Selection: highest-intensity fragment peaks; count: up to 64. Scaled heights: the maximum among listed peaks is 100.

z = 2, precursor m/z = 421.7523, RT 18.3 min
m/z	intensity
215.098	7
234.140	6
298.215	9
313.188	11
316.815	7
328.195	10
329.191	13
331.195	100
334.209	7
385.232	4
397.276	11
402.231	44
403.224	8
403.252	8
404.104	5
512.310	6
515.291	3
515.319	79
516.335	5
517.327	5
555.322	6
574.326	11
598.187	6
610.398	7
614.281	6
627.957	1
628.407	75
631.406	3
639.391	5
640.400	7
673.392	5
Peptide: DVLIAPSK (highly likely)
Theoretical neutral mass: 841.4909 Da
Precursor mass error: -1.0 ppm
Marked peaks:
234.140	y2+
313.188	y3-H2O+
331.195	y3+
397.276	internal-VLIA
402.231	y4+
512.310	b5+
515.319	y5+
610.398	y6-H2O+
628.407	y6+

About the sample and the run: Protein cleavage by trypsin. Instrument: timsTOF SCP.